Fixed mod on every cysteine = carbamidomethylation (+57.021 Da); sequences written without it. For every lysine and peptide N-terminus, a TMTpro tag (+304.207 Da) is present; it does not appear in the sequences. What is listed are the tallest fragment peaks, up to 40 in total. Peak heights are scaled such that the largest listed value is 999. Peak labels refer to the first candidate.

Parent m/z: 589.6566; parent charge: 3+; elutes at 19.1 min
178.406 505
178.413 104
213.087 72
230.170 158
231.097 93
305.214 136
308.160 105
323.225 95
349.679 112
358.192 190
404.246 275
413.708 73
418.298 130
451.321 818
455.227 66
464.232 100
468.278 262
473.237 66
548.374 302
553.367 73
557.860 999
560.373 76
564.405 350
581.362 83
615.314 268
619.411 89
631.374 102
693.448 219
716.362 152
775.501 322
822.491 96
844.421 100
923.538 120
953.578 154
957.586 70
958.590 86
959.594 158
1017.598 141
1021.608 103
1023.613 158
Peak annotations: [(305.214, "whole tag"), (451.321, "y1"), (468.278, "b1"), (564.405, "y2"), (615.314, "b2"), (693.448, "y3"), (716.362, "b3"), (822.491, "y4"), (844.421, "b4"), (923.538, "y5")]
Interpretation: YM(ox)TQTEELK (0.99)
PTMs: oxidation on M2; Calculated mass: 1765.9417 Da; Precursor error: +3.5 ppm; Bonds covered: 8 of 8; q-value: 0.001; Organism: Homo sapiens; Specificity: one end was not made by the enzyme; Order not fixed by the main ion series: none

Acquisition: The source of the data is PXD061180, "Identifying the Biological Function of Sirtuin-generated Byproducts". The biological material was derived from Homo sapiens. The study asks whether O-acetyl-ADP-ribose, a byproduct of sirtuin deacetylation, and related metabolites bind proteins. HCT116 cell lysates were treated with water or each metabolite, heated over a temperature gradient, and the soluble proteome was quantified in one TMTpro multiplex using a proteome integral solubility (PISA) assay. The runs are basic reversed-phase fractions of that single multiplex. Sample details: strain: HCT116; material: cell lysate; extract: soluble fraction after 48-58 °C heat gradient; multiplexed treatments: water control, O-acetyl-ADP-ribose, ADP-ribose, nicotinamide, NAD, AMP (1 mM each). Enzymatic digestion was performed using trypsin. Acquisition: HCD on Orbitrap Fusion Lumos.